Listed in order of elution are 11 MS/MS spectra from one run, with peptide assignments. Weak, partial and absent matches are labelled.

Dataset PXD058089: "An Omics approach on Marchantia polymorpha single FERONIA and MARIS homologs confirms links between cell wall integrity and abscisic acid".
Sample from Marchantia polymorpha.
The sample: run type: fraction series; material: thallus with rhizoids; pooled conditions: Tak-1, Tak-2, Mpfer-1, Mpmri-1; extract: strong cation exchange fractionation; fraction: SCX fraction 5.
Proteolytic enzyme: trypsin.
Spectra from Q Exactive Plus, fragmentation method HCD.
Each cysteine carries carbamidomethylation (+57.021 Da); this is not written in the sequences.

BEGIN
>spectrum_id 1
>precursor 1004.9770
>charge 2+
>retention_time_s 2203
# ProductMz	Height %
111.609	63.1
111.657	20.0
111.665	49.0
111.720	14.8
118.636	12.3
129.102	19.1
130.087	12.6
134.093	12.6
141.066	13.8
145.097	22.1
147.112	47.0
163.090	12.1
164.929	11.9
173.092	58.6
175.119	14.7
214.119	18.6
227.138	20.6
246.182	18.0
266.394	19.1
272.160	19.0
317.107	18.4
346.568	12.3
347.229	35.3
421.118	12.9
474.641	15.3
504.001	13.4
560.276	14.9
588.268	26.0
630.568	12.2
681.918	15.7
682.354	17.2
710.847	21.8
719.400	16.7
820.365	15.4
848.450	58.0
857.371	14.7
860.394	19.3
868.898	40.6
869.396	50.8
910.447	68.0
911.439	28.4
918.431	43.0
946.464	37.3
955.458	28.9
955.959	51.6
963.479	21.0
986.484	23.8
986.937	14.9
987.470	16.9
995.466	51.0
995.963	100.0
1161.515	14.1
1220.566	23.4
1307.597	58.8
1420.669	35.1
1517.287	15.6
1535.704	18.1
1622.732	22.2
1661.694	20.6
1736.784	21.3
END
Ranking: {"TAVNSDLSQEDERSETVK at M+1": "very strong"}
Matched intensity: 59%
Order taken from the database: T1-A2, Q9-E10, R13-E15
Fragment annotation: y(1)-18 (129.102); y(1)-17 (130.087); a(2) (145.097); y(1) (147.112); b(2) (173.092); int VN (214.119); y(2) (246.182); b(3) (272.160); int NSD (317.107); y(3) (347.229); b(6) (588.268); y(12)(2+) (710.847); y(6) (719.400); y(7) (848.450); y(15)-17(2+) (860.394); y(15)(2+) (868.898); y(15)(2+) isotope (869.396); y(16)(2+) (918.431); y(8)-17 (946.464); y(8) (963.479); prec-18(2+) (995.466); prec-17(2+) (995.963); y(10) (1220.566); y(11) (1307.597); y(12) (1420.669); y(13) (1535.704); y(14) (1622.732); b(15) (1661.694); y(15) (1736.784)

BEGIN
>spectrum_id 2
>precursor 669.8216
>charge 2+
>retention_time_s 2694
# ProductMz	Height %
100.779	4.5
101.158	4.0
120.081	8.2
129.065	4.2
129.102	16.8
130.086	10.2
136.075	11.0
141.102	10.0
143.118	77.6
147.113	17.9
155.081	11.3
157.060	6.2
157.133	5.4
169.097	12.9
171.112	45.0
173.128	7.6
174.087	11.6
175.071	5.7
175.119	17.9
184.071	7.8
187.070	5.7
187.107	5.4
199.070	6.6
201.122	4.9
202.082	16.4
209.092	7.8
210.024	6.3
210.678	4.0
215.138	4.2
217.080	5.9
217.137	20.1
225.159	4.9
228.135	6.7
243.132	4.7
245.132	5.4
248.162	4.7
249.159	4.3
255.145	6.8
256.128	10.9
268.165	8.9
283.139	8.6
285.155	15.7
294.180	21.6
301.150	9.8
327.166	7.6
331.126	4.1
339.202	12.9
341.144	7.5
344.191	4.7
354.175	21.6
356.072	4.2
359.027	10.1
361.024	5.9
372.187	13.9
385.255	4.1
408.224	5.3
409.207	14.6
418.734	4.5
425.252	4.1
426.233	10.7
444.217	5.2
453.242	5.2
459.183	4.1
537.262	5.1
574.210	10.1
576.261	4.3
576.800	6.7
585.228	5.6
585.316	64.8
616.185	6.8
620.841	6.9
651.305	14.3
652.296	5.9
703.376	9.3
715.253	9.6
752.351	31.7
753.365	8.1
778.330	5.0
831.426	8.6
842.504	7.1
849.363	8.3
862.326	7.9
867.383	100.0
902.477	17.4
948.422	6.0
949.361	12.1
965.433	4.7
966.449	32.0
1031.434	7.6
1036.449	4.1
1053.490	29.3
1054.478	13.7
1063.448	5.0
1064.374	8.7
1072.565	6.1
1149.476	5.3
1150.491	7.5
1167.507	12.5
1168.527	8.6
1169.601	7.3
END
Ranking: {"GLNSVDTNQDFK at M+1": "very strong"}
Matched intensity: 53%
Order taken from the database: G1-L2
Fragment annotation: immonium F (120.081); y(1)-18 (129.102); y(1)-17 (130.086); a(2) (143.118); y(1) (147.113); int SV-18 (169.097); b(2) (171.112); int NS-28 (174.087); int NS-18 (184.071); int SV (187.107); int DT-18 (199.070); int NS (202.082); int DT (217.080); int LN (228.135); int NSV-18 (283.139); b(3) (285.155); y(2) (294.180); int NSV (301.150); int DTN (331.126); a(4) (344.191); b(4)-18 (354.175); b(4) (372.187); y(3) (409.207); b(5)-18 (453.242); int DTNQ (459.183); y(4) (537.262); y(5) (651.305); y(6) (752.351); y(7)-18 (849.363); y(7) (867.383); y(8) (966.449); y(9)-17 (1036.449); y(9) (1053.490); y(10)-17 (1150.491); y(10) (1167.507)

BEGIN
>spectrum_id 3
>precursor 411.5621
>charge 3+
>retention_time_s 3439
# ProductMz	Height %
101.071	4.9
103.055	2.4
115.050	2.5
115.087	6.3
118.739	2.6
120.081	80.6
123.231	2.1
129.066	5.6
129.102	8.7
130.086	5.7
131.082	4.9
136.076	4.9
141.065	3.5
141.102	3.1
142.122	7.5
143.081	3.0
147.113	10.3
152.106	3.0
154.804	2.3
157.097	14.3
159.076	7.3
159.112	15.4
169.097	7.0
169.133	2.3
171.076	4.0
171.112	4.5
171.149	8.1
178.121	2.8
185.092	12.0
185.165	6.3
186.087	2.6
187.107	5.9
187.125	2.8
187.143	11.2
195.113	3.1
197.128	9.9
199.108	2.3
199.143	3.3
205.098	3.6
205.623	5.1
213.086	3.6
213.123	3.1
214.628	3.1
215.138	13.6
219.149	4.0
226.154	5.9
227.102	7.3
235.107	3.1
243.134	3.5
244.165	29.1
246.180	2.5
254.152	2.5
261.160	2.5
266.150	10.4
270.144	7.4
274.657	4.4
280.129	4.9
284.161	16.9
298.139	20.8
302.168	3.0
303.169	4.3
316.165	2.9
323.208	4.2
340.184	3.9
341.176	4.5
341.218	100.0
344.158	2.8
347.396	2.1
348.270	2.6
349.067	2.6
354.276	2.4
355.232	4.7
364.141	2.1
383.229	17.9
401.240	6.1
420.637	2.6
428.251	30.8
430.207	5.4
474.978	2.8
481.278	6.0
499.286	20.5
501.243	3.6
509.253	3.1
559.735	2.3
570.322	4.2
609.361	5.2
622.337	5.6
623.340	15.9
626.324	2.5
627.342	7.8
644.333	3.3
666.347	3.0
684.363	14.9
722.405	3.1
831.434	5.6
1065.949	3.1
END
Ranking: {"LTSVFGGAASPPK at M+1": "very strong"}
Matched intensity: 70%
Order taken from the database: L1-T2
Fragment annotation: int GA-28 (101.071); int GG (115.050); int AA-28 (115.087); immonium F (120.081); int GA (129.066); y(1)-18 (129.102); y(1)-17 (130.086); int AS-28 (131.082); int AS-18 (141.065); int AA (143.081); y(1) (147.113); int SP-28 (157.097); int AS (159.076); int SV-28 (159.112); int SV-18 (169.097); y(3)(2+) (171.112); int SP (185.092); int GGA (186.087); int SV (187.107); a(2) (187.143); int PP (195.113); b(2)-18 (197.128); int FG (205.098); y(4)-18(2+) (205.623); y(4)(2+) (214.628); b(2) (215.138); y(2)-18 (226.154); y(2) (244.165); b(3)-18 (284.161); b(3) (302.168); y(3)-18 (323.208); y(3) (341.218); b(4)-18 (383.229); b(4) (401.240); y(4) (428.251); y(5)-18 (481.278); y(5) (499.286); y(6) (570.322); y(7) (627.342); b(7)-18 (644.333); y(8) (684.363); y(9) (831.434)

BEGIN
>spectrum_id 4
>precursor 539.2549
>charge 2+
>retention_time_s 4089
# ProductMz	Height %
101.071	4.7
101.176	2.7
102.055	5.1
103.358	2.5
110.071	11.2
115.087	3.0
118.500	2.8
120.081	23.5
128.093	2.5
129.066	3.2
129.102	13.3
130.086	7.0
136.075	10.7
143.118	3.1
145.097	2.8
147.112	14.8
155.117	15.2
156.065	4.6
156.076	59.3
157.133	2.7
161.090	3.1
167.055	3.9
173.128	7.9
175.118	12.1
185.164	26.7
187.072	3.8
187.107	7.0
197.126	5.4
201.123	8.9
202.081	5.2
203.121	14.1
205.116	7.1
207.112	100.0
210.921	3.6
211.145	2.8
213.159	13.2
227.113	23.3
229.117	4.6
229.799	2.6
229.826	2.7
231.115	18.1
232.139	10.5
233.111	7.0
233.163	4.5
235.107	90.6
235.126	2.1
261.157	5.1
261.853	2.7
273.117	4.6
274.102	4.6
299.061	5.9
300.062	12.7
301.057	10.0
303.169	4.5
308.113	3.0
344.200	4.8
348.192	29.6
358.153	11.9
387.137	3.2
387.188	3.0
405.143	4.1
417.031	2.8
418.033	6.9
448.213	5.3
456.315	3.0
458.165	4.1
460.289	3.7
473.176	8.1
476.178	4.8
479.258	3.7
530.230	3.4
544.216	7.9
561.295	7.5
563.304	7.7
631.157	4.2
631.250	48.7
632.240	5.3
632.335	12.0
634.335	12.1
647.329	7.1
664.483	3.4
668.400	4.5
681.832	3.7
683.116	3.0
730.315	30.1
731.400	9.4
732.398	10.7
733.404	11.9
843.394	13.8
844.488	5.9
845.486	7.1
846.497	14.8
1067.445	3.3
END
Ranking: {"SFLVSADMAH": "very strong"}
Matched intensity: 54%
Specificity: one end was not made by the enzyme
Order taken from the database: S1-F2
Fragment annotation: immonium H (110.071); immonium F (120.081); y(1) (156.076); int LV-28 (185.164); int AD (187.072); int VS (187.107); a(2) (207.112); int LV (213.159); y(2) (227.113); int FL-28 (233.163); b(2) (235.107); int FL (261.157); int SAD (274.102); b(3) (348.192); y(3) (358.153); int SADM (405.143); y(4) (473.176); y(5) (544.216); y(6) (631.250); y(7) (730.315); y(8) (843.394)

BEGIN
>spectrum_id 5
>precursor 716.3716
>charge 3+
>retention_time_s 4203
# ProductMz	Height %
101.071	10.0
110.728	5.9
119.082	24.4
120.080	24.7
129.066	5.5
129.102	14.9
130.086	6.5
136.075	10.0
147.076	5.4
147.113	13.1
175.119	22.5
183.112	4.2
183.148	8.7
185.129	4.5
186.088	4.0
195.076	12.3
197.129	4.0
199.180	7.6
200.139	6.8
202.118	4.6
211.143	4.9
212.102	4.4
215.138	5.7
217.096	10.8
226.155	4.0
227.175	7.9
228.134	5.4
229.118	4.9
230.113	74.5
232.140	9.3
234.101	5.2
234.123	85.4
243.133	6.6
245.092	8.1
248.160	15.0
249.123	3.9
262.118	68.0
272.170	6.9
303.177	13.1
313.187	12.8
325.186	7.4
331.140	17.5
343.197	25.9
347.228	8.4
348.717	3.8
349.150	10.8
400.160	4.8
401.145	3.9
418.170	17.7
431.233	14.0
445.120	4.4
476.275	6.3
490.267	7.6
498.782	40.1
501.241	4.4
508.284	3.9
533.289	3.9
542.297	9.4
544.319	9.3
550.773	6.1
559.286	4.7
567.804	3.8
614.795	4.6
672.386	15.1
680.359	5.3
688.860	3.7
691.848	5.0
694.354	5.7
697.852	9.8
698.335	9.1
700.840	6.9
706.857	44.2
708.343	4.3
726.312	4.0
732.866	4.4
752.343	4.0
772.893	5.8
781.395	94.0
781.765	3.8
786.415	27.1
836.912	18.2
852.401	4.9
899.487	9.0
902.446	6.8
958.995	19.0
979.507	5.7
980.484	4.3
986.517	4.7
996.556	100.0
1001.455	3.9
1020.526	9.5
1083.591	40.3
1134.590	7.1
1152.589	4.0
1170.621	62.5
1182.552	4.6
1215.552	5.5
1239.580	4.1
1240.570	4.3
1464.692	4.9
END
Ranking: {"TQLLEPPKGTTGAGDGFEVTK at M+1": "very strong"}
Matched intensity: 28%
Order taken from the database: T1-Q2, L4-E5, P7-K8, T10-A13, G14-D15, G16-F17
Fragment annotation: immonium Q (101.071); immonium F (120.080); y(1)-18 (129.102); y(1)-17 (130.086); y(1) (147.113); int GAG (186.088); a(2) (202.118); b(2)-18 (212.102); b(2) (230.113); y(2) (248.160); b(3)-18 (325.186); b(3) (343.197); y(3) (347.228); y(4) (476.275); y(6) (680.359); y(15)(2+) (732.866); y(16)(2+) (781.395); y(17)-18(2+) (836.912); y(8) (852.401); y(18)(2+) (902.446); y(19)(2+) (958.995); y(12) (1182.552); y(13) (1239.580)

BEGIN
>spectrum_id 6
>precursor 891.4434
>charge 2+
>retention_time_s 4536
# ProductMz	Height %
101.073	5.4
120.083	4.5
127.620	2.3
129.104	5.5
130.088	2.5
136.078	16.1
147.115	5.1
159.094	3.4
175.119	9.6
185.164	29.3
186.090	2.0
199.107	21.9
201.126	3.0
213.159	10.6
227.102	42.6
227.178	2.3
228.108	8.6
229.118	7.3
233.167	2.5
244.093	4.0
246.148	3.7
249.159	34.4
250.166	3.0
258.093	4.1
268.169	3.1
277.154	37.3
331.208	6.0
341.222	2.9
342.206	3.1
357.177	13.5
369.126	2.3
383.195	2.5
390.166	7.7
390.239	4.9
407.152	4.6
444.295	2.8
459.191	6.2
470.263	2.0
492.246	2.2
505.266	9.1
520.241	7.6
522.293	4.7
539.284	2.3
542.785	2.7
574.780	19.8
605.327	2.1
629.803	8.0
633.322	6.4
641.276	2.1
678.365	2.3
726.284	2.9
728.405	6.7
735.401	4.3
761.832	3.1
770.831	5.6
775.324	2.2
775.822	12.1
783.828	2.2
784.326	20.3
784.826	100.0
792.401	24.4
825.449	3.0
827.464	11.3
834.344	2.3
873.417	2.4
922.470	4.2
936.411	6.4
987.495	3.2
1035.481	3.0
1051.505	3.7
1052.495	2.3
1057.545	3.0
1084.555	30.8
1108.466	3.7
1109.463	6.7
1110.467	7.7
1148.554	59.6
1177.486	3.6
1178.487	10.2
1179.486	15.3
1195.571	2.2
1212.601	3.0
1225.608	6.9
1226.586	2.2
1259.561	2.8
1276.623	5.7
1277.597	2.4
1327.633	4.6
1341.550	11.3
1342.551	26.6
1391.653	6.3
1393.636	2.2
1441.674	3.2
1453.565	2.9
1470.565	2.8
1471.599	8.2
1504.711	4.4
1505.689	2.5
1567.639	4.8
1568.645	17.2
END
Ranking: {"YILDQPCVGGSM[Oxidation]IGVR at M+1": "very strong"}
Matched intensity: 36%
Order taken from the database: Y1-I2, C7-V8, S11-M12, G14-V15
Fragment annotation: immonium Y (136.078); y(1) (175.119); a(2) (249.159); b(2) (277.154); y(3) (331.208); int LDQ (357.177); b(3) (390.239); y(4) (444.295); int ILDQ (470.263); b(4) (505.266); y(11)-64(2+) (542.785); y(11)(2+) (574.780); a(5) (605.327); y(12)-18(2+) (629.803); b(5) (633.322); y(6) (678.365); y(8)-64 (728.405); y(8) (792.401); y(10) (1051.505); y(11)-64 (1084.555); y(11) (1148.554); y(12) (1276.623); y(13)-64 (1327.633); y(13) (1391.653); y(14) (1504.711)

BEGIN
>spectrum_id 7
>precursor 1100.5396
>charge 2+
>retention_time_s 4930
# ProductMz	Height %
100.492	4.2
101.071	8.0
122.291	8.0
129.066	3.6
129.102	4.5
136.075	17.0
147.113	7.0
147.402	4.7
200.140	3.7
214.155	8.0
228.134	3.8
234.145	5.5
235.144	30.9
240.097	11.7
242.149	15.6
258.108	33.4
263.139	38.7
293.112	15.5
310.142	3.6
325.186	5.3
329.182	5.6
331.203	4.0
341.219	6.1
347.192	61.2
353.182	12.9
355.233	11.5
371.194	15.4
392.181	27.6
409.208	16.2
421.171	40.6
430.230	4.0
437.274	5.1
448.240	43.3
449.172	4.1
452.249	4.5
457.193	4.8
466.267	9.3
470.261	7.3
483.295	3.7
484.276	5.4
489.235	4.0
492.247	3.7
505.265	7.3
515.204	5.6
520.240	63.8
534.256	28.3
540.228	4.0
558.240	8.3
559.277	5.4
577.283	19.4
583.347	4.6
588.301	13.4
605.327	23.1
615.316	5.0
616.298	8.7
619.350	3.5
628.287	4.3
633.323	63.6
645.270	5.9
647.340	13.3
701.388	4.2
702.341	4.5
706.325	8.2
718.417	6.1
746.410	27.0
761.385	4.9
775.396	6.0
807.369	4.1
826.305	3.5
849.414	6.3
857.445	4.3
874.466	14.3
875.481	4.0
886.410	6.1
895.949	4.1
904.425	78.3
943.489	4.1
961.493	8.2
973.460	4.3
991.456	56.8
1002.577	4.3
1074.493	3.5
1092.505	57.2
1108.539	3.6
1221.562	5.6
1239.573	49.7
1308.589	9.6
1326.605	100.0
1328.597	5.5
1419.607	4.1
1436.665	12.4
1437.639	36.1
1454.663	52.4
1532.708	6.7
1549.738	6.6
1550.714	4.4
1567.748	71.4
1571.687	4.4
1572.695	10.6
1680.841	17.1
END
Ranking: {"VYEQILQSFTSPTEETP[Oxidation]SK": "moderate"}
Fragment annotation: immonium Q (101.071); y(1)-18 (129.102); immonium Y (136.075); y(1) (147.113); int QI-28 (214.155); y(2) (234.145); a(2) (235.144); int EQ-18 (240.097); int QI (242.149); int EQ (258.108); b(2) (263.139); int YE (293.112); y(3)-18 (329.182); y(3) (347.192); int EQI-18 (353.182); int QIL (355.233); int EQI (371.194); b(3) (392.181); int YEQ (421.171); y(4)-18 (430.230); y(4) (448.240); int PTEE (457.193); int QILQ (483.295); int EQIL (484.276); a(4) (492.247); b(4) (520.240); int YEQI (534.256); int PTEET (558.240); y(5)-18 (559.277); y(5) (577.283); a(5) (605.327); b(5)-18 (615.316); b(5)-17 (616.298); b(5) (633.323); y(6) (706.325); a(6) (718.417); b(6) (746.410); y(7) (807.369); b(7)-17 (857.445); b(7) (874.466); y(8)-18 (886.410); y(16)-18(2+) (895.949); y(8) (904.425); b(8)-18 (943.489); b(8) (961.493); y(9) (991.456); y(10)-18 (1074.493); y(10) (1092.505); y(11)-18 (1221.562); y(11) (1239.573); y(12)-18 (1308.589); y(12) (1326.605); y(13)-18 (1436.665); y(13)-17 (1437.639); y(13) (1454.663); y(14)-18 (1549.738); y(14)-17 (1550.714); y(14) (1567.748); y(15) (1680.841)

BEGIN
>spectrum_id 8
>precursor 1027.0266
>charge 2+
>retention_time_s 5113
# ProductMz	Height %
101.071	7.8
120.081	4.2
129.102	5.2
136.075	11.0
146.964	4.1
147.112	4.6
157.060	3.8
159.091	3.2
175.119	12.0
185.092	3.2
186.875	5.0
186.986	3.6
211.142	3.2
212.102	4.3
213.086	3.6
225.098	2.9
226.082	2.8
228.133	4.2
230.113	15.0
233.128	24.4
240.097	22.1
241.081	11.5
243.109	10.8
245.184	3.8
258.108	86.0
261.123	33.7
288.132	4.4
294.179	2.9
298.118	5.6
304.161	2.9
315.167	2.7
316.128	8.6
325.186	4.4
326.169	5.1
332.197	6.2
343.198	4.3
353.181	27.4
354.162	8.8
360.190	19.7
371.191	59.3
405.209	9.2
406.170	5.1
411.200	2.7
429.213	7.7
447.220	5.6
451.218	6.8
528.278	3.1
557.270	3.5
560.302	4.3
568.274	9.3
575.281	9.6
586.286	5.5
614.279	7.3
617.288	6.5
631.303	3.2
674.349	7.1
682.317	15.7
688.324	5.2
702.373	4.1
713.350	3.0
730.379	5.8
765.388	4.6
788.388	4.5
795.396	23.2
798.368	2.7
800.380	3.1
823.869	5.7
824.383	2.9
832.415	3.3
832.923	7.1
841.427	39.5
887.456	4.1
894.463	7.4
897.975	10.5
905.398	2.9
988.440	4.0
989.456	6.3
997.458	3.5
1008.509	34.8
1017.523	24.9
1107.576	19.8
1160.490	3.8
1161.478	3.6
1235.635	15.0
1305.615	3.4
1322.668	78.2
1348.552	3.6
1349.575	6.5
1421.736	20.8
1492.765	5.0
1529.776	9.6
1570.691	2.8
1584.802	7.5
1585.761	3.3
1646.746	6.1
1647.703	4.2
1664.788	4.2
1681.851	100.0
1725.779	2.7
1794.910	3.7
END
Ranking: {"QEIPYVSQVNVLNYTER at M+1": "very strong"}
Matched intensity: 77%
Order taken from the database: Q1-E2
Fragment annotation: a(1) (101.071); immonium Y (136.075); y(1) (175.119); int IP (211.142); int QV (228.133); a(2) (230.113); int PY-28 (233.128); b(2)-18 (240.097); b(2)-17 (241.081); b(2) (258.108); int PY (261.123); y(2) (304.161); int VSQ (315.167); a(3) (343.198); b(3)-18 (353.181); b(3)-17 (354.162); int PYV (360.190); b(3) (371.191); y(3) (405.209); int PYVS (447.220); b(4)-17 (451.218); y(4) (568.274); int PYVSQ (575.281); b(5)-17 (614.279); b(5) (631.303); int PYVSQV (674.349); y(5) (682.317); y(12)-18(2+) (702.373); b(6)-17 (713.350); b(6) (730.379); y(6) (795.396); b(7)-17 (800.380); y(14)-18(2+) (832.415); y(14)-17(2+) (832.923); y(14)(2+) (841.427); y(7) (894.463); y(15)(2+) (897.975); y(8) (1008.509); prec-18(2+) (1017.523); y(9) (1107.576); y(10) (1235.635); y(11) (1322.668); y(12) (1421.736); y(13) (1584.802); y(14) (1681.851)

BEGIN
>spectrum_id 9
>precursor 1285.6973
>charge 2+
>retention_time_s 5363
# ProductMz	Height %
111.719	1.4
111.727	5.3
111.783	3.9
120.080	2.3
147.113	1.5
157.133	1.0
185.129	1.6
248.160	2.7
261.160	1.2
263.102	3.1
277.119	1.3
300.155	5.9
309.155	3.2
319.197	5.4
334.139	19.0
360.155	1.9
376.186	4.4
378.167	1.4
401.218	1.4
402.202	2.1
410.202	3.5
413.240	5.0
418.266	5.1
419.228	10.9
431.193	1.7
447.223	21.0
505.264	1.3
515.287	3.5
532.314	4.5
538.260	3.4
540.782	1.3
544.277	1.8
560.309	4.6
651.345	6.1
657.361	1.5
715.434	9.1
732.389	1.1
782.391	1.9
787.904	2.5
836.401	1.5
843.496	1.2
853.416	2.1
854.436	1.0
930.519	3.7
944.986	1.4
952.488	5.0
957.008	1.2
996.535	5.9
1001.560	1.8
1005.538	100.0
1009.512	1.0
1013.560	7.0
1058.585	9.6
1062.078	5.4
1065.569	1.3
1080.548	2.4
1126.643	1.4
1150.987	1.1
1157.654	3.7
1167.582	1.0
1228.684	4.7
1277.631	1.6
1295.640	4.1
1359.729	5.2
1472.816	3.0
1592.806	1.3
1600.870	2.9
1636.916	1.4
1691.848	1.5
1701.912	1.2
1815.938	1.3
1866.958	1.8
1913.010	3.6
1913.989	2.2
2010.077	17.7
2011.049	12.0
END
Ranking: {"FDAILPPNTGAIMAVGASQPTVVATK at M+1": "strong"}
Matched intensity: 74%
Order taken from the database: F1-D2, P7-N8, G10-A11, P20-V22
Fragment annotation: immonium F (120.080); y(1) (147.113); int AI-28 (157.133); int AI (185.129); y(2) (248.160); b(2) (263.102); int DAI (300.155); int PPN (309.155); y(3) (319.197); b(3) (334.139); int PPNT (410.202); int DAIL (413.240); y(4) (418.266); a(4) (419.228); b(4) (447.223); a(5) (532.314); int PPNTGA (538.260); b(5) (560.309); b(6) (657.361); y(7) (715.434); y(8) (843.496); y(9) (930.519); y(20)(2+) (957.008); y(21)-18(2+) (996.535); y(10) (1001.560); y(21)(2+) (1005.538); y(11) (1058.585); y(22)(2+) (1062.078); y(12) (1157.654); y(13) (1228.684); y(14) (1359.729); y(15) (1472.816); y(17) (1600.870); y(18) (1701.912); y(20) (1913.010); y(21) (2010.077)

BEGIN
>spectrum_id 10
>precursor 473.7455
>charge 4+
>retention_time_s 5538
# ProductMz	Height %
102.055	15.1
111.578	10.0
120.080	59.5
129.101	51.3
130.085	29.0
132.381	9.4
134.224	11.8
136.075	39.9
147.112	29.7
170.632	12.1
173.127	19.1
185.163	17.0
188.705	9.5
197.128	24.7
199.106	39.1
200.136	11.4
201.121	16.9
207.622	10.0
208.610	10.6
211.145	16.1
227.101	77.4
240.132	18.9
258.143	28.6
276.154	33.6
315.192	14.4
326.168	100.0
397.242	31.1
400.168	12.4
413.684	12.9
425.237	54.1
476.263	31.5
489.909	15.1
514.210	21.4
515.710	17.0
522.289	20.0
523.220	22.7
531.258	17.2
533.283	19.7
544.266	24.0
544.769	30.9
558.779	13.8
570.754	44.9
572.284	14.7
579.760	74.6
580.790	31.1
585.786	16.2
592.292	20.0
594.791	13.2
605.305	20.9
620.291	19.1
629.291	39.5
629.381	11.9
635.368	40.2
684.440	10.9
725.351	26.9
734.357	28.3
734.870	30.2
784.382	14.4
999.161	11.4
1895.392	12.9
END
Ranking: {"VPEVPLVLSDTVESIEK and a calcium ion in place of two protons (+37.947 Da), position not fixed by the fragments": "strong"}
Fragment annotation: immonium E (102.055); y(1)-18 (129.101); y(1)-17 (130.085); y(1) (147.112); int LS-28 (173.127); b(2) (197.128); int PE-28 (199.106); int LS (201.121); int PL (211.145); int PE (227.101); y(2)-18 (258.143); y(2) (276.154); b(3) (326.168); a(4) (397.242); b(4) (425.237); y(4) (476.263); y(9)-18(2+) (514.210); b(5) (522.289); y(9)(2+) (523.220); y(10)-18(2+) (570.754); y(10)(2+) (579.760); y(5) (605.305); y(11)-18(2+) (620.291); y(11)(2+) (629.291); b(6) (635.368); y(13)-18(2+) (725.351); y(13)(2+) (734.357)

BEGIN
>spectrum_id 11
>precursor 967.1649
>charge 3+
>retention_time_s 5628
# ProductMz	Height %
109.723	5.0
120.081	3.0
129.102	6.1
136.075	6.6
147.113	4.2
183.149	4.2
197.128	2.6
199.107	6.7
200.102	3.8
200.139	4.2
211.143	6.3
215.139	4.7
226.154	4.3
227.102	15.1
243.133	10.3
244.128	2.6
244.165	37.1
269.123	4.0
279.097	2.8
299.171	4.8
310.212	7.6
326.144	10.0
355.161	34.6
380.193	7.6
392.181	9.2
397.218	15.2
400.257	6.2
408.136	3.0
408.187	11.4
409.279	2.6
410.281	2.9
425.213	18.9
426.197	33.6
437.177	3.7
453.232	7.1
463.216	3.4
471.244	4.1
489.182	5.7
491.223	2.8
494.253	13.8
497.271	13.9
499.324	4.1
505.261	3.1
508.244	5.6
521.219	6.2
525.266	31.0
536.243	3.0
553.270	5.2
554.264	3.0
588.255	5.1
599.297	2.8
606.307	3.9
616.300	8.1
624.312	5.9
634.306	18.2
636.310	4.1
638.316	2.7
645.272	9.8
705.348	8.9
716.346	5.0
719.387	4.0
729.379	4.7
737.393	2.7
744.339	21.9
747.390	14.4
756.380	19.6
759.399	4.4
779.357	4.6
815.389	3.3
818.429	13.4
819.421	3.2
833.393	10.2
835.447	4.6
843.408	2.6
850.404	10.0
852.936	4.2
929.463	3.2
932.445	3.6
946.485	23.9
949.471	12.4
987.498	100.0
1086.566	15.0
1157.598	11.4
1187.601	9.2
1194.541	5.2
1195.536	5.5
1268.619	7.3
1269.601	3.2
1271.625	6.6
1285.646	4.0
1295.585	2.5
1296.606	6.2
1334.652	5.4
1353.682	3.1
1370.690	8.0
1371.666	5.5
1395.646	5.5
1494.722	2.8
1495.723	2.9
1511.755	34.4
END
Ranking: {"ELIDYLAQP[Oxidation]GNGVPEQAVPMMEVGVPK at M+2": "strong"}
Matched intensity: 63%
Order taken from the database: E1-L2, P9-V13, P14-Q16, P19-M20, M21-E22, G24-V25
Fragment annotation: y(1)-18 (129.102); immonium Y (136.075); y(1) (147.113); int VP (197.128); int PE-28 (199.107); int AQ (200.102); a(2) (215.139); y(2)-18 (226.154); int PE (227.102); b(2) (243.133); y(2) (244.165); int DY (279.097); int QAV (299.171); int PEQ (355.161); int IDY (392.181); y(4) (400.257); int PEQA (426.197); b(4)-18 (453.232); int DYLA (463.216); b(4) (471.244); int PMME (489.182); y(9)(2+) (494.253); y(5) (499.324); int LIDY (505.261); int PEQAV (525.266); int PMMEV (588.255); a(5) (606.307); b(5)-18 (616.300); b(5) (634.306); int PMMEVG (645.272); b(6)-18 (729.379); b(6) (747.390); y(14)(2+) (756.380); y(7) (759.399); b(7) (818.429); b(8)-17 (929.463); b(8) (946.485); y(9) (987.498); y(10) (1086.566); y(11) (1157.598); b(12)-18 (1269.601); y(24)(2+) (1271.625); y(14)-17 (1494.722); y(14)-17 isotope (1495.723); y(14) (1511.755)